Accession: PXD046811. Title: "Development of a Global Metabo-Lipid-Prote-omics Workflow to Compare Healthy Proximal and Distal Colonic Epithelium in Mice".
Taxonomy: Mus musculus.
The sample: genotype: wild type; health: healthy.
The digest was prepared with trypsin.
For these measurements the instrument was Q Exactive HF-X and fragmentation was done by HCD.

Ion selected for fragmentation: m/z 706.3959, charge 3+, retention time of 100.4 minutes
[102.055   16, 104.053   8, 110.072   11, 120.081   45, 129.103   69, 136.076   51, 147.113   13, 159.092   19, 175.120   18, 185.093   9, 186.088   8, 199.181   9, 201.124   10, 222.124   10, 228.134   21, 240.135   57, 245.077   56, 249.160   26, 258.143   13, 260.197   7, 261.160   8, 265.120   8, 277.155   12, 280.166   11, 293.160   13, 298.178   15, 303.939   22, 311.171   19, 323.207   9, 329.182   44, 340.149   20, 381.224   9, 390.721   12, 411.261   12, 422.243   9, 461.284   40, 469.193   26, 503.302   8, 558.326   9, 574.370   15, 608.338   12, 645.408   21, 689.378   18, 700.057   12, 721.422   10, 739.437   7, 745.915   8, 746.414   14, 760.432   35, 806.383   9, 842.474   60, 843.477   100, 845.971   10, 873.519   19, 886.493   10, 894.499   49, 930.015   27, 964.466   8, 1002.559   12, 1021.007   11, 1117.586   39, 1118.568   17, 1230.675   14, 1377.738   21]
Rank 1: EKAPSIIFIDELDAIGTKR at M+1
Confidence: 90%
Other possibilities: none close
Backbone bonds with an ion: 14 of 18; Observed mass: 2116.166 Da (M+1 peak)
Assigned peaks:
a(1)+: 102.055
immonium F: 120.081
y(1)+: 175.120
int. PS: 185.093
int. SI: 201.124
b(2)-H2O+: 240.135
int. DE: 245.077
b(2)+: 258.143
int. IF: 261.160
int. PSI-H2O: 280.166
int. PSI: 298.178
b(3)-H2O+: 311.171
y(6)++: 323.207
b(3)+: 329.182
int. PSII: 411.261
y(4)+: 461.284
int. PSIIF: 558.326
y(5)+: 574.370
b(6)-H2O+: 608.338
y(6)+: 645.408
y(12)++: 689.378
p-H2O+++: 700.057
b(7)-H2O+: 721.422
b(7)+: 739.437
y(13)++: 745.915
y(13)++ 13C: 746.414
y(7)+: 760.432
y(15)++: 845.971
y(8)+: 873.519
b(8)+: 886.493
y(16)++: 894.499
y(17)++: 930.015
y(9)+: 1002.559
y(10)+: 1117.586
y(11)+: 1230.675
y(12)+: 1377.738